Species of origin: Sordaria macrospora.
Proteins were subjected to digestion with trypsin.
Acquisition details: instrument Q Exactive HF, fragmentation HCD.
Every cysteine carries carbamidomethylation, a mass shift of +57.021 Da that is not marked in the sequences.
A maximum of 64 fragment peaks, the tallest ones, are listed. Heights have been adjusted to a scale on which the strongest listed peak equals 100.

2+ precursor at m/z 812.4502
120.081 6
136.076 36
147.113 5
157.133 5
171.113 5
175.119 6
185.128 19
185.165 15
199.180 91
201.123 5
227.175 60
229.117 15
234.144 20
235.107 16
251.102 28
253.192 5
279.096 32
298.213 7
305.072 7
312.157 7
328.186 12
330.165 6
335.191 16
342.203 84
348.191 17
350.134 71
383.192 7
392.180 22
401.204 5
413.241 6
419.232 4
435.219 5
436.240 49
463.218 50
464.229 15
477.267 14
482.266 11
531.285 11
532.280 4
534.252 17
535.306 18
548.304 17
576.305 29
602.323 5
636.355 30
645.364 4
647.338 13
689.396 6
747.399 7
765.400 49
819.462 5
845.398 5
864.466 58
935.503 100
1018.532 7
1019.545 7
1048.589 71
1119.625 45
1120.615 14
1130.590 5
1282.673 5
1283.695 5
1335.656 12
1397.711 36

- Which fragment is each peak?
  y1 +K at 147.113, y2 +S at 234.144, y3 +T at 335.191, y4 +T at 436.240, y5 +V at 535.306, y6 +T at 636.355, y7 +E at 765.400, y8 +V at 864.466, y9 +A at 935.503, y10 +L at 1048.589, y11 +A at 1119.625, y12 +Y at 1282.673, y13 +D at 1397.711, b2 +LL at 227.175, b3 +D at 342.203, b5 +YA at 576.305, a2 at 199.180, a5 at 548.304, int(AL-CO) at 157.133, int(AV) at 171.113, int(AL) at 185.128, int(TV) at 201.123, int(LD) at 229.117, int(YA) at 235.107, int(DY-CO) at 251.102, int(DY) at 279.096, int(VET-H2O) at 312.157, int(VET) at 330.165, int(YAL) at 348.191, int(DYA) at 350.134, int(LDY) at 392.180, int(AVET) at 401.204, int(LAVE) at 413.241, int(LDYA) at 463.218, imm. Y at 136.076

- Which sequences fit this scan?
  * LLDYALAVETVTTSK (confident, 99%)

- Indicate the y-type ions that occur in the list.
  y1, y2, y3, y4, y5, y6, y7, y8, y9, y10, y11, y12 and y13.

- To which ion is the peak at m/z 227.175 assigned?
  m/z 227.175, ion b2, the first 2 residues (LL), charge 1+.

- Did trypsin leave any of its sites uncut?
  Count: 0.

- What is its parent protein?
  ATP citrate synthase (acl1, A0A8S8ZNB4), residues 563 to 577.